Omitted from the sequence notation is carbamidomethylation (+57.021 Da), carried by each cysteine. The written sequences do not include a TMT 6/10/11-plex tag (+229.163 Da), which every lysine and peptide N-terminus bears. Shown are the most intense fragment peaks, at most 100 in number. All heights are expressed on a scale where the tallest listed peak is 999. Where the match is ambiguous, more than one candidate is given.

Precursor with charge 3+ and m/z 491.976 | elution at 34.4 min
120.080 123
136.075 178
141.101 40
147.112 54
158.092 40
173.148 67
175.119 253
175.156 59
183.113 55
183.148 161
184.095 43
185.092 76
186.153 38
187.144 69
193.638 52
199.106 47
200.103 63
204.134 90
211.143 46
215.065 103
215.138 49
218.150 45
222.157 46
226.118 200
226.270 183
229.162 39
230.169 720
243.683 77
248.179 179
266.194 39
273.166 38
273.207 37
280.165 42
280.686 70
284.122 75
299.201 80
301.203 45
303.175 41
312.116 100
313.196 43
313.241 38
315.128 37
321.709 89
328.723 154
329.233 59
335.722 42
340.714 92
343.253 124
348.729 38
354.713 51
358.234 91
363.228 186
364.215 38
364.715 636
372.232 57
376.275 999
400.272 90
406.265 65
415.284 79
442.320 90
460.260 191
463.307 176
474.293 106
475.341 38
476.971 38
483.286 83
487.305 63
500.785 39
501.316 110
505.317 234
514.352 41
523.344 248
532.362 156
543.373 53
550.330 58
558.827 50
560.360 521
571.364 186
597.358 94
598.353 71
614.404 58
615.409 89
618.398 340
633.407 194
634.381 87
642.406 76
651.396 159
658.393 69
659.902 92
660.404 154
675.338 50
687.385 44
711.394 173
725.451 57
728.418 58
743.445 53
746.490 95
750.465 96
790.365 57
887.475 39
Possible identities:
  RNLDITGVK | confident, 99%
Molecular formula: C59[13C]8H118N16[15N]2O18
Intensity explained: 28%
Backbone bonds with an ion: 6 of 8
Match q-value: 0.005
Species: Homo sapiens
Precursor neutral mass: 1472.906 Da
Order taken from the database: N2-D4
What each peak is: 193.638 (b1 2+); 230.169 (whole tag); 364.715 (b4 2+); 376.275 (y1); 475.341 (y2); 483.286 (b2-NH3); 514.352 (y3-H2O); 532.362 (y3); 633.407 (y4); 711.394 (b4-NH3); 728.418 (b4); 746.490 (y5)

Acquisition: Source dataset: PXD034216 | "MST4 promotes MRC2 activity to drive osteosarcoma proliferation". The sample originates from Homo sapiens. Recorded for this sample: strain: SaOS-2; material: osteosarcoma cells; tmt mix: MST4 overexpression and empty vector control, three replicates each. The proteins were cleaved with trypsin. Fragmentation: HCD; instrument: Orbitrap Fusion.